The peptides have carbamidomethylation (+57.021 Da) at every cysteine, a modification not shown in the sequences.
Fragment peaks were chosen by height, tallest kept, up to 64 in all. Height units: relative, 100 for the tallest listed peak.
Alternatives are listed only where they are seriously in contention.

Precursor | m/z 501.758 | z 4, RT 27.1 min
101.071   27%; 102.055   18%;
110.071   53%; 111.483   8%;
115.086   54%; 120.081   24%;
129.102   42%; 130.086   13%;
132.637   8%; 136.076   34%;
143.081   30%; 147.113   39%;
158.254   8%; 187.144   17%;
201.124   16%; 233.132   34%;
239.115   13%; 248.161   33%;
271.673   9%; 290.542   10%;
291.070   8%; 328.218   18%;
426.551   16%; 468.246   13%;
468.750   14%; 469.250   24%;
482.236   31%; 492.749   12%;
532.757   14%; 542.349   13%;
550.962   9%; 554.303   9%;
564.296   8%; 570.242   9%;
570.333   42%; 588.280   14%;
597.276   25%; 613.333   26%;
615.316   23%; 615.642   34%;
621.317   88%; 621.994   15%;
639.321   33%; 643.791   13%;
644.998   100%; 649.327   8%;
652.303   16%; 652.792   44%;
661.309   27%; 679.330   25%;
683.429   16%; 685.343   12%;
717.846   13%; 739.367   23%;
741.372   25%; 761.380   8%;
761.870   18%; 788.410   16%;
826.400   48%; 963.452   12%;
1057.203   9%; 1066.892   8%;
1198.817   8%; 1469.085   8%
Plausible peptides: {"AAIRASLQETHFDSTQTK": "very strong, 99%"}
Modified residues: none
Chemical formula: C85H138N26O30
Monoisotopic mass: 2003.0072 Da
Explained intensity: 61%
Bonds covered: 12 of 17
Taxon: Homo sapiens
Peak labels:
ion	m/z
y1	147.11
y2	248.16
y5	564.30
y6	679.33
y7	826.40
y8	963.45
y8++	482.24
y9++	532.76
y10++	597.28
y11++	661.31
y12++	717.85
y16+++	621.32
y17+++	645.00
b2	143.08
b6	570.33
b7	683.43
y1-H2O	129.10
y1-NH3	130.09
y10-H2O++	588.28
y11-H2O++	652.30
y11-NH3++	652.79
a2	115.09
SL internal	201.12
TH internal	239.12
Q immonium	101.07
E immonium	102.06
H immonium	110.07
F immonium	120.08

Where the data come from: Sample source (organism): Homo sapiens. Fragmentation used: HCD.